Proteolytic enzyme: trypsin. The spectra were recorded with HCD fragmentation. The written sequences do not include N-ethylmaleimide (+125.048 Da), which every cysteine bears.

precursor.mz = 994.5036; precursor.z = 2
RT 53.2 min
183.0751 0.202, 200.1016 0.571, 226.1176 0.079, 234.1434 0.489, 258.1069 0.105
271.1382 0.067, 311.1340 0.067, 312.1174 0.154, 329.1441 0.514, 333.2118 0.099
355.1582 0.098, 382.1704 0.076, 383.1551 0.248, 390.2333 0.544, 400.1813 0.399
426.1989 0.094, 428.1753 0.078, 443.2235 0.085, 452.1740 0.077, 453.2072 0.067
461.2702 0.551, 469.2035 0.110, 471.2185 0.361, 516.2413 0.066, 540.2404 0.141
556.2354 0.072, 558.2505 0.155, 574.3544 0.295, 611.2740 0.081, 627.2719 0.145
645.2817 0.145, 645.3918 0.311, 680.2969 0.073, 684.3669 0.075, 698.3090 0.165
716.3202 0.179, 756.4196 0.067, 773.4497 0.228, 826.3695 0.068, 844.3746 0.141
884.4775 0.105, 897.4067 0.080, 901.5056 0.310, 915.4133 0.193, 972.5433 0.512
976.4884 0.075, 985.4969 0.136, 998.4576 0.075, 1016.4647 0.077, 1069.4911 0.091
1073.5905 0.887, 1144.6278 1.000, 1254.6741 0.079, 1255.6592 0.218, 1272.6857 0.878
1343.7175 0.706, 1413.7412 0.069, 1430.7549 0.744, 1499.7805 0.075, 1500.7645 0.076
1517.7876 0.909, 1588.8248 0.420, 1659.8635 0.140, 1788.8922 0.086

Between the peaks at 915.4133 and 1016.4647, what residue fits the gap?
Difference 101.0514, in line with threonine (T) (residue mass 101.0477).

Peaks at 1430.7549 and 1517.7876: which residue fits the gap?
Subtraction gives 87.0327, which matches the residue mass of serine (S) (87.0320).

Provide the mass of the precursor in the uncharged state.
Computed: 1986.993 Da. Method: (m/z − 1.00728) × 2.

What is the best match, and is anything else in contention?
AQQ(deam)AASSAQATAQQALAGVSK 98%

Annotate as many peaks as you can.
183.08 b2-NH3, 200.10 b2, 234.14 y2, 258.11 internal QQ(deam), 271.14 internal AQA, 311.13 b3-H2O, 312.12 b3-NH3, 329.14 b3, 333.21 y3, 382.17 b4-H2O, 383.16 b4-NH3, 390.23 y4, 400.18 b4, 443.22 a5, 453.21 b5-H2O, 461.27 y5, 471.22 b5, 540.24 b6-H2O, 558.25 b6, 574.35 y6, 627.27 b7-H2O, 645.28 b7, 645.39 y7, 698.31 b8-H2O, 716.32 b8, 756.42 y8-NH3, 773.45 y8, 826.37 b9-H2O, 844.37 b9, 884.48 y9-NH3, 897.41 b10-H2O, 901.51 y9, 915.41 b10, 972.54 y10, 985.50 prec-H2O++, 998.46 b11-H2O, 1016.46 b11, 1069.49 b12-H2O, 1073.59 y11, 1144.63 y12, 1254.67 y13-H2O, 1255.66 y13-NH3, 1272.69 y13, 1343.72 y14, 1430.75 y15, 1499.78 y16-H2O, 1500.76 y16-NH3, 1517.79 y16, 1588.82 y17, 1659.86 y18, 1788.89 y19